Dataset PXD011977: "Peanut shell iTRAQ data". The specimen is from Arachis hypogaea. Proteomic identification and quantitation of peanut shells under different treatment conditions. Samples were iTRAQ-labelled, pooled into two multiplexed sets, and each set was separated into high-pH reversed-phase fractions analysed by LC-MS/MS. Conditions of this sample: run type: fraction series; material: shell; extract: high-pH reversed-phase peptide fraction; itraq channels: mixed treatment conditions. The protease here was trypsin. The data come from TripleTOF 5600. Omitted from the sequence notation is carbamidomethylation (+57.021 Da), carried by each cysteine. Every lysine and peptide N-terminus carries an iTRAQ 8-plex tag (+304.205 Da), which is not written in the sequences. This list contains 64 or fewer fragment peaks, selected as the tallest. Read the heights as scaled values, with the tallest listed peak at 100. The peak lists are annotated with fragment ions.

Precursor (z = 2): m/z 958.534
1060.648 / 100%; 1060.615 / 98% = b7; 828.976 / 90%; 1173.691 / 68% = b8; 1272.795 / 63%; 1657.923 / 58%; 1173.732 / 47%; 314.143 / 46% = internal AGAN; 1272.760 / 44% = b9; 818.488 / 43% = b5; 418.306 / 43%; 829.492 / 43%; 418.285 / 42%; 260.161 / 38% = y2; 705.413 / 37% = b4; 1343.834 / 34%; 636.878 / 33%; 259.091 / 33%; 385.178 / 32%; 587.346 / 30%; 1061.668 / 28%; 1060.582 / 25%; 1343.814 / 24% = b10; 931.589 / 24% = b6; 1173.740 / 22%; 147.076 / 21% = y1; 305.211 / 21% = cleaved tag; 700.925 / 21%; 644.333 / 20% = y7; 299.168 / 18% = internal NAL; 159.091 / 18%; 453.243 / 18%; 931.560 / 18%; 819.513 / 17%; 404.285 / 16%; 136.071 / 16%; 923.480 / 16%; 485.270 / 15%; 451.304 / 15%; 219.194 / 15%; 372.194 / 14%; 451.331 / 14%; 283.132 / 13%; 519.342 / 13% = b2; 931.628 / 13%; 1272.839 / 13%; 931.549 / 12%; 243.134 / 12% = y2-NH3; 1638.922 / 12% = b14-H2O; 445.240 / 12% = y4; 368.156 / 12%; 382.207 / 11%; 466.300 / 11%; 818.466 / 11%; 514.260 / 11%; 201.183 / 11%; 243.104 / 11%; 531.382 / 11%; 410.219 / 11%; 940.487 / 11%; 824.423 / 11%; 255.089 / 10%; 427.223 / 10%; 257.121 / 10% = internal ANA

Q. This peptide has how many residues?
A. It has 16 residues.

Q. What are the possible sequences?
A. ITGEILEIVAGANALQ [very high, 99%]

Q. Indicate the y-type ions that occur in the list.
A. y1, y2, y4 and y7.

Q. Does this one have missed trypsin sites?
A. Missed sites: 0.

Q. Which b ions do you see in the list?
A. b2, b4, b5, b6, b7, b8, b9 and b10.

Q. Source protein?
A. F-ATPase gamma subunit (Ahy_A04g021217, A0A445DJL9), residues 460 to 475; it is shared, with other genes numbering 1.